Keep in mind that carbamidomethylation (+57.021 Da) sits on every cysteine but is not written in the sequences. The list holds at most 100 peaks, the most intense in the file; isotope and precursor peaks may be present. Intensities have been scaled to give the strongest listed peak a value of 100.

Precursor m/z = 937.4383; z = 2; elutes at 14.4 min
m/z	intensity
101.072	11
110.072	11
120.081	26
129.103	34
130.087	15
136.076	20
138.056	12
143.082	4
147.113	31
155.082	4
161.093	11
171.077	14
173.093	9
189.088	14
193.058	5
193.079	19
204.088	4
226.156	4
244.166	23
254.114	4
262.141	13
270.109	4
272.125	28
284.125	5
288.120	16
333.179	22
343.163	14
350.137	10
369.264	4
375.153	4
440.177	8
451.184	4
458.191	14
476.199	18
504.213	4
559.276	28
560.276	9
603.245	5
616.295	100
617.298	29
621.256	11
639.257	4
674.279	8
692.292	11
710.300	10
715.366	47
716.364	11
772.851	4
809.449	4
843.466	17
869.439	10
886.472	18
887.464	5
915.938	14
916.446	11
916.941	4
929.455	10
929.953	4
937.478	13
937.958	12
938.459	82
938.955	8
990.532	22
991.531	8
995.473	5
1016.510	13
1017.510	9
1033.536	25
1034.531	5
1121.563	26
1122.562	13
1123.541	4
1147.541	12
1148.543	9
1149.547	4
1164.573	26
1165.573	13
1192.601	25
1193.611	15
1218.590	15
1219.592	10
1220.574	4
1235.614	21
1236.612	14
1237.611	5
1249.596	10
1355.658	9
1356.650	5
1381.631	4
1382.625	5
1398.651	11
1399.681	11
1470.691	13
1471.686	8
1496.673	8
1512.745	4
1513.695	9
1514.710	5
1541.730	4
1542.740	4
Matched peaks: [(120.081, "imm F"), (129.103, "y_1-18"), (130.087, "y_1-17"), (136.076, "imm Y"), (147.113, "y_1"), (155.082, "int(GP)"), (161.093, "a_2"), (171.077, "b_2-18"), (173.093, "int(TA)"), (189.088, "b_2"), (262.141, "y_2"), (270.109, "int(TAD-18)"), (272.125, "b_3-18"), (284.125, "int(GPE)"), (288.120, "int(TAD)"), (333.179, "y_3"), (343.163, "b_4-18"), (350.137, "int(ADY)"), (375.153, "int(STAD)"), (451.184, "int(TADY)"), (458.191, "b_5-18"), (476.199, "b_5"), (559.276, "y_5"), (560.276, "y_5 13C"), (616.295, "y_6"), (617.298, "y_6 13C"), (621.256, "b_6-18"), (639.257, "b_6"), (692.292, "b_7-18"), (710.300, "b_7"), (715.366, "y_7"), (716.364, "y_7 13C"), (869.439, "y_8-17"), (886.472, "y_8"), (1016.510, "y_9-17"), (1017.510, "y_9-17 13C"), (1033.536, "y_9"), (1034.531, "y_9 13C"), (1147.541, "y_10-17"), (1148.543, "y_10-17 13C"), (1149.547, "y_10-17 13C2"), (1164.573, "y_10"), (1165.573, "y_10 13C"), (1218.590, "y_11-17"), (1219.592, "y_11-17 13C"), (1235.614, "y_11"), (1236.612, "y_11 13C"), (1237.611, "y_11 13C2"), (1381.631, "y_12-17"), (1382.625, "y_12-17 13C"), (1496.673, "y_13-17"), (1513.695, "y_13"), (1514.710, "y_13 13C")]
Peptide: TSTADYAMFK(carb)VGPEADK (confident)
Mods: carbamylation on K10 | Formula: C81H124N20O29S | Mass error: +3.0 ppm | Bond coverage: 13 of 16 | Residues the ladder does not order: T1-S2, T3-A4, P13-E14

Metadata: Material from Homo sapiens was analysed. Enzyme used for proteolysis: trypsin. Ion dissociation was performed by HCD.